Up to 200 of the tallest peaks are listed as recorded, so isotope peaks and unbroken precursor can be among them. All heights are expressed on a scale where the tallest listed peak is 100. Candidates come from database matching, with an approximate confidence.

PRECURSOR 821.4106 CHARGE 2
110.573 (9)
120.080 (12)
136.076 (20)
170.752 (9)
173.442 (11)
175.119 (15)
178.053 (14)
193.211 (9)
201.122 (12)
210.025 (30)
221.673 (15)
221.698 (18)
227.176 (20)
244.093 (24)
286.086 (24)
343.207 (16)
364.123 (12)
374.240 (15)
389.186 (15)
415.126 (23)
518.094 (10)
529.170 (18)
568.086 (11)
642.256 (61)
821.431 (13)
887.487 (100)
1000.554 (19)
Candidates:
1) C[Pyro-carbamidomethyl]AAENIIPSTVELGGK	0.40
2) something unlisted	0.60
Neutral mass: 1640.807 Da
What each peak is:
- int TV, 201.12
- int II, 227.18
- int EN, 244.09
- b3+, 286.09
- y4+, 374.24
- b4+, 415.13
- b5+, 529.17
- b6+, 642.26
- y9+, 887.49
- y10+, 1000.55

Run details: Proteins were digested with trypsin. Measured on Orbitrap Fusion. Charge deconvolution was applied to those fragments whose charge was readable.